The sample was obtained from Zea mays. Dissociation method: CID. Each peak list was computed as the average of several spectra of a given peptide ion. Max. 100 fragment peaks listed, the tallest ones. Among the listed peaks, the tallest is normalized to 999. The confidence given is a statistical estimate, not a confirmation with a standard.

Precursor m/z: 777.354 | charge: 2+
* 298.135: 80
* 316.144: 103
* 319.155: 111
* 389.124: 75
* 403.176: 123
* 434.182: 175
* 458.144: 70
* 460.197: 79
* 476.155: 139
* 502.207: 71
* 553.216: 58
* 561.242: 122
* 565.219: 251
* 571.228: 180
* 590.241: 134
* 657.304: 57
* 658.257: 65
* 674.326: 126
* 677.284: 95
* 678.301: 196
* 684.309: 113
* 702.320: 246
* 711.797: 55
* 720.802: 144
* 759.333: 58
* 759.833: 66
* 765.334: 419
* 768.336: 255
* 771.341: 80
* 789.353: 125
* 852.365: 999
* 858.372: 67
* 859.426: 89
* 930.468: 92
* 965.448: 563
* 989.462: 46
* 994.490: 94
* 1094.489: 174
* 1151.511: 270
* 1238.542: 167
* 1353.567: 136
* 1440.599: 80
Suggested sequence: LSDSGELSSLMDGDK 0.99
Mods: none | Monoisotopic mass: 1552.6927 Da | Intensity explained: 83% | Order taken from the database: G13-K15
Ions assigned:
ion	m/z
b3-H2O	298.14
b3	316.14
y3	319.16
int(DSGE)	389.12
b4	403.18
y4	434.18
b5	460.20
y5	565.22
b6-H2O	571.23
a7	674.33
y13++	677.28
y6	678.30
b7-H2O	684.31
b7	702.32
y14-H2O++	711.80
y14++	720.80
y7	765.33
precursor-H2O++	768.34
b8-H2O	771.34
b8	789.35
y8	852.37
b9-H2O	858.37
y9	965.45
b10	989.46
y10	1094.49
y11	1151.51
y12	1238.54
y13	1353.57
y14	1440.60